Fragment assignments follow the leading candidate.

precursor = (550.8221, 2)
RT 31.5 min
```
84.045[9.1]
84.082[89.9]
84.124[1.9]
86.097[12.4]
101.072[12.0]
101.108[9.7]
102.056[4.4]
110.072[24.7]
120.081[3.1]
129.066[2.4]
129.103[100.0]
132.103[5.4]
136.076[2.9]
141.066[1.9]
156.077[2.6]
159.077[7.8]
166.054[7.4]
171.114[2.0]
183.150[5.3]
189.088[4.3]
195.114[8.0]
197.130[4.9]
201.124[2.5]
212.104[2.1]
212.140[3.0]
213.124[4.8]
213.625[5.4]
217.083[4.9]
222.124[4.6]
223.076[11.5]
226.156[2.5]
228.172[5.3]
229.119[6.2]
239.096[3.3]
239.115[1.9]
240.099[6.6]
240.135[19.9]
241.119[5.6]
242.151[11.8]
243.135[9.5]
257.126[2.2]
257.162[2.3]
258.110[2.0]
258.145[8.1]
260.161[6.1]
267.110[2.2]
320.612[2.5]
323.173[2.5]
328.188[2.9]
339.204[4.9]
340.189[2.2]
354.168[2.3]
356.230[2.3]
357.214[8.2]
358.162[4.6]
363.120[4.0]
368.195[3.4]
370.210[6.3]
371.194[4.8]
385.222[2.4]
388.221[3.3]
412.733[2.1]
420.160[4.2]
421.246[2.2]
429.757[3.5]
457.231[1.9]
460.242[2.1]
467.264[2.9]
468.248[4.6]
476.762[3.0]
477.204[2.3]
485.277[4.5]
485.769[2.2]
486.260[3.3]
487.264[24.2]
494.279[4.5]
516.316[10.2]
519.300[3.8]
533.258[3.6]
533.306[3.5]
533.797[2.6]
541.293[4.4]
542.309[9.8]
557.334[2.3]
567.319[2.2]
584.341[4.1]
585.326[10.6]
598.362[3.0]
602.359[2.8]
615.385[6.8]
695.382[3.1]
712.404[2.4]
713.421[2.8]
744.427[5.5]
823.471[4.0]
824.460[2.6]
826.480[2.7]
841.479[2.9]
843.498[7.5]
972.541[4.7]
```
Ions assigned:
132.103 y1
260.161 y2
388.221 y3
516.316 y4
615.385 y5
744.427 y6
843.498 y7
972.541 y8
258.145 b2
357.214 b3
486.260 b4
585.326 b5
713.421 b6
841.479 b7
421.246 b7++
485.277 b8++
242.151 y2-H2O
243.135 y2-NH3
370.210 y3-H2O
371.194 y3-NH3
598.362 y5-NH3
240.135 b2-H2O
241.119 b2-NH3
339.204 b3-H2O
340.189 b3-NH3
468.248 b4-H2O
567.319 b5-H2O
823.471 b7-H2O
824.460 b7-NH3
412.733 b7-NH3++
476.762 b8-NH3++
101.108 a1
557.334 a5
542.309 precursor-NH3++
328.188 internal VEV
356.230 internal VKQ
358.162 internal EVE
385.222 internal KQQ
457.231 internal EVEV
84.045 E-H2O immonium
84.082 K-NH3 immonium
86.097 L/I immonium
101.072 Q immonium
102.056 E immonium
Match: KEVEVKQQL [99%]
Precursor error: +5.4 ppm
Intensity explained: 50%
Cleavages seen: 8 of 8
Protein match: Ankyrin repeat domain-containing protein 26 (ANKRD26, Q9UPS8)
Location: 825-833
Organism: Homo sapiens
Residues the ladder does not order: none

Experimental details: Source organism: Homo sapiens. Conditions of this sample: strain: HAP1; material: cultured cells; extract: HLA class I immunopeptides (W6/32 immunoprecipitation). Undigested sample; no protease applied. The instrument in this experiment was Q Exactive HF; ions were fragmented by HCD.